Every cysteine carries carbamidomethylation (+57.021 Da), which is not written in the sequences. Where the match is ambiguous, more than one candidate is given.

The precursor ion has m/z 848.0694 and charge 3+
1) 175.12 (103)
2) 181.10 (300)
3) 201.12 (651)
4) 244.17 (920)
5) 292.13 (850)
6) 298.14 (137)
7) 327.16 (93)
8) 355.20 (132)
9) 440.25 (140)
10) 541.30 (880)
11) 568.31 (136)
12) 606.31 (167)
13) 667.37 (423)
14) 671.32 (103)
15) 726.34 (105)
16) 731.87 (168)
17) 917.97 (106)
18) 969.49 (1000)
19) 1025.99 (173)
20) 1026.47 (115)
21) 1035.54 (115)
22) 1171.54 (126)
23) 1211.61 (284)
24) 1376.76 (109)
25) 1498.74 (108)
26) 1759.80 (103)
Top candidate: TVYQYQCTTWK(gg)GEELPAEPK (prob. 0.90)
PTMs: a diglycine remnant of ubiquitin on K11
Mass error: +0.7 ppm
Share of listed intensity explained: 73%
Backbone bonds with an ion: 8 of 19
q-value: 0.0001
Peak labels: 201.12: b2, 244.17: y2, 292.13: internal YQ, 298.14: internal PAE, 355.20: y3-H2O, 541.30: y5, 606.31: y10(2+), 969.49: y9, 1025.99: y16(2+), 1171.54: y18(2+), 1211.61: y10, 1498.74: y12, 1759.80: b13

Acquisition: Taxon: Mus musculus. Conditions of this sample: material: macrophages; treatment: lipopolysaccharide; extract: K-ε-GG ubiquitin remnant peptide enrichment. For digestion, trypsin was used. Setup: Q Exactive, HCD.